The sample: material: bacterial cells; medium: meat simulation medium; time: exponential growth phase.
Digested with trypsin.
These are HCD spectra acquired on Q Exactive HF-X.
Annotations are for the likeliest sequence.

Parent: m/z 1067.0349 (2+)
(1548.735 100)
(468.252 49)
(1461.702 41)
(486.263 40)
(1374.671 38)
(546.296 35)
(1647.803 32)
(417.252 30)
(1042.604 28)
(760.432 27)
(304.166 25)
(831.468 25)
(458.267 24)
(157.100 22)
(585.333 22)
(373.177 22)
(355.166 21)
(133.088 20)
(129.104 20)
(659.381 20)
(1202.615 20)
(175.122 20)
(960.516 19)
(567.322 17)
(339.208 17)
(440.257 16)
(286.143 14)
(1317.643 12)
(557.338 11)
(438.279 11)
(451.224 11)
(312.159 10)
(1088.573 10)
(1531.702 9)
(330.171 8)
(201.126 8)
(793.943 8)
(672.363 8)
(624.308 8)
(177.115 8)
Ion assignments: 175.122 y1 +R; 304.166 y2 +E; 417.252 y3 +I; 546.296 y4 +E; 659.381 y5 +L; 760.432 y6 +T; 831.468 y7 +A; 960.516 y8 +E; 1088.573 y9 +Q; 1202.615 y10 +N; 1317.643 y11 +D; 1374.671 y12 +G; 1461.702 y13 +S; 1548.735 y14 +S; 1647.803 y15 +V; 157.100 b2 +GV; 286.143 b3 +E; 373.177 b4 +S; 486.263 b5 +L; 585.333 b6 +V; 672.363 b7 +S; 1531.702 y14-NH3; 355.166 b4-H2O; 468.252 b5-H2O; 567.322 b6-H2O; 129.104 a2; 458.267 a5; 557.338 a6; 201.126 int SL; 312.159 int ESL-H2O; 330.171 int ESL
Best candidate: GVESLVSSGDNQEATLEIER - very strong
PTMs: none; Calculated monoisotopic mass: 2132.0233 Da; Error: +15.0 ppm; Matched intensity: 86%; Bonds covered: 18 of 19; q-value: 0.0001; Precursor neutral mass: 2132.055 Da